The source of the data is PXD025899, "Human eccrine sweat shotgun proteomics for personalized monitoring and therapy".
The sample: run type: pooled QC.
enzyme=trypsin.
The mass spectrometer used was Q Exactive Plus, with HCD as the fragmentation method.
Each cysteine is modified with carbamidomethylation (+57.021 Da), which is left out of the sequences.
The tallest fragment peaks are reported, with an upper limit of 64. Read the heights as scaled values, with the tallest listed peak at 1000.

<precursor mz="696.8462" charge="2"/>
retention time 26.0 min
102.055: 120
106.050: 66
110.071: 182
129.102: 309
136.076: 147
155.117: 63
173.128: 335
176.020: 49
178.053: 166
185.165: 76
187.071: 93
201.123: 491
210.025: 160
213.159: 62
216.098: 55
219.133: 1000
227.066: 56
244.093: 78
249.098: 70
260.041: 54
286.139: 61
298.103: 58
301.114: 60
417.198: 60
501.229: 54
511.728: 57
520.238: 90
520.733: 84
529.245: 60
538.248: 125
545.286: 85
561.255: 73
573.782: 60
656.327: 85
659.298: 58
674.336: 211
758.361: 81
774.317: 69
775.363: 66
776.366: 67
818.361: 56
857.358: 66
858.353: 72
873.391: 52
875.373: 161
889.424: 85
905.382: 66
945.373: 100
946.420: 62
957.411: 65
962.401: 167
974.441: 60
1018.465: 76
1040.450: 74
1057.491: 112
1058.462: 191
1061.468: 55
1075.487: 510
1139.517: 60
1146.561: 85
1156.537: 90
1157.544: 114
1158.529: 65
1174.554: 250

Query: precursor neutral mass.
That works out to 1391.678 Da: (m/z − 1.00728) × 2.

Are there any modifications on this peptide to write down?
The answer is no.

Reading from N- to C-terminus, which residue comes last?
Serine [S].

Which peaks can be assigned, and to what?
106.050	y1+
219.133	y2+
201.123	b2+
417.198	b4+
545.286	b5+
674.336	b6+
889.424	b8+
1018.465	b9+
1075.487	b10+
538.248	b10++
1174.554	b11+
656.327	b6-H2O+
758.361	b7-NH3+
1058.462	b10-NH3+
529.245	b10-H2O++
1156.537	b11-H2O+
173.128	a2+
1146.561	a11+
185.165	int(VL-CO)
187.071	int(EG)
213.159	int(VL)
216.098	int(TN)
244.093	int(NE)
286.139	int(EGV)
301.114	int(NEG)
102.055	imm. E
1157.544	b11-H2O+ M+1

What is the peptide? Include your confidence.
ISTDKETNEGVLS - confident, 99%